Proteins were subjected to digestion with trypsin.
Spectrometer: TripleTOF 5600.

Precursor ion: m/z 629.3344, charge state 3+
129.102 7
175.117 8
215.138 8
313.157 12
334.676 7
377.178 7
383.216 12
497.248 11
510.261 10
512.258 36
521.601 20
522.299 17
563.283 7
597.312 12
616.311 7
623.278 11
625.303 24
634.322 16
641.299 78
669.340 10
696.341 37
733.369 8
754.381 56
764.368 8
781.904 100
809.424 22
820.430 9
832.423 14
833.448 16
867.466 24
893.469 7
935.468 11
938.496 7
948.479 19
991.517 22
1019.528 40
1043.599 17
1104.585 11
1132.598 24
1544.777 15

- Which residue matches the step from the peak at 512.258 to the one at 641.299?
  The spacing comes out at 129.041. That corresponds to glutamate (E), residue mass 129.043.

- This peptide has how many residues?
  16 residues long.

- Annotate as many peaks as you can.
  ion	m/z
y1	175.117
y3	383.216
y4	512.258
y5	641.299
y6	754.381
y7	867.466
y8	938.496
y11 2+	669.340
y12 2+	733.369
y13 2+	781.904
y13 3+	521.601
b7	820.430
b8	948.479
b9	1019.528
b9 2+	510.261
b10	1132.598
y5-H2O	623.278
y13-H2O	1544.777
internal-PQRD	497.248
internal-PQRDQ	625.303
internal-PQRDQA	696.341

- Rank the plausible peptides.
  (-17.03)-QLVPQRDQALIEEHAR (0.99)